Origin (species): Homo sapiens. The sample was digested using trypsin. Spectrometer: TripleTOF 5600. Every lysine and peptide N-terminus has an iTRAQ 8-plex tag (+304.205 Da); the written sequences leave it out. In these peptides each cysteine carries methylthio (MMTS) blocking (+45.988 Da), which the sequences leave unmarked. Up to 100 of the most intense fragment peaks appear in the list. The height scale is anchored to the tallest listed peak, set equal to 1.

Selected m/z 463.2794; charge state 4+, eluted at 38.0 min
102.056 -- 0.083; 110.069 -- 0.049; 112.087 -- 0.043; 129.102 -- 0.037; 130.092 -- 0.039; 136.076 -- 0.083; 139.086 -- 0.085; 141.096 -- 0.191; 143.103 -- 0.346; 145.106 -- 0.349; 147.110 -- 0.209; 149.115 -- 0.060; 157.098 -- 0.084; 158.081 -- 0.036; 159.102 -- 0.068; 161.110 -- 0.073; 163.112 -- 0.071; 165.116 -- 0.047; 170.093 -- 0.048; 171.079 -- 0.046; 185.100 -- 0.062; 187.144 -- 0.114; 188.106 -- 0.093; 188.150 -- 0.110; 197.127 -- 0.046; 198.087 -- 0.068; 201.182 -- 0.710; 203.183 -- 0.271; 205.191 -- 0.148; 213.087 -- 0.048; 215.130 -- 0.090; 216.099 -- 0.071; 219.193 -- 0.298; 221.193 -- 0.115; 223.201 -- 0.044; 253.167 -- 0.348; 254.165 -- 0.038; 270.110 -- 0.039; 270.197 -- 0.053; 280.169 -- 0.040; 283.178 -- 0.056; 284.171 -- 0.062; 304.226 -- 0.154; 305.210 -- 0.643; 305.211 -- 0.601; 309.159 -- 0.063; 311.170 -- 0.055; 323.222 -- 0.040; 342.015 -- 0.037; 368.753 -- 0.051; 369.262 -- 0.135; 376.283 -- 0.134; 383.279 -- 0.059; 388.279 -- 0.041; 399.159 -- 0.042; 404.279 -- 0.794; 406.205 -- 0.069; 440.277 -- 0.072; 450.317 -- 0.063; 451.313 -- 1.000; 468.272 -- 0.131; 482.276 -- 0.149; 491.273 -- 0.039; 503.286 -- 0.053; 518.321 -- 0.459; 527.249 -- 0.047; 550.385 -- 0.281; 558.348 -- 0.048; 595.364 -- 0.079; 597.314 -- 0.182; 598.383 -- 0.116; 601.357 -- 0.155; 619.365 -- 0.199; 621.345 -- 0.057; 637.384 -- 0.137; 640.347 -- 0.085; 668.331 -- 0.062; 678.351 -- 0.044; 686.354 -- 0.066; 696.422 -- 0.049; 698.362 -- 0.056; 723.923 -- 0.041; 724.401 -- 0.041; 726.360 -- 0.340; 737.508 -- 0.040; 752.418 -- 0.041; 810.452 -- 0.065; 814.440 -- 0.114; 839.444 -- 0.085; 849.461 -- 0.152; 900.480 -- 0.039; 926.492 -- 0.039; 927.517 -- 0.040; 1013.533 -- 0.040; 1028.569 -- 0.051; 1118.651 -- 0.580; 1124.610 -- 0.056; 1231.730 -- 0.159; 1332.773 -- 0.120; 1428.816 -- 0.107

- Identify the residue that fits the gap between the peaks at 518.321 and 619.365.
  The step is 101.044; threonine (T) has residue mass 101.048 and matches it.

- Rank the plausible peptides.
  VNTLIRPDGEK, almost certain

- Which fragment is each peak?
  - 451.313: y1
- 404.279: b1
- 305.211: cleaved tag
- 1118.651: y7
- 518.321: b2
- 619.365: b3
- 1231.730: y8
- 601.357: b3-H2O
- 849.461: y5
- 637.384: y3
- 376.283: a1
- 1332.773: y9
- 1428.816: y10-H2O
- 102.056: immonium E
- 383.279: LIR internal
- 503.286: y6++
- 112.087: immonium R-NH3
- 723.923: y10++
- 752.418: y4
- 270.110: PDG internal

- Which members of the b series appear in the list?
  b1, b2 and b3.

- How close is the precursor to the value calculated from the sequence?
  We calculate m/z 463.2793, so the error is +0.1 ppm.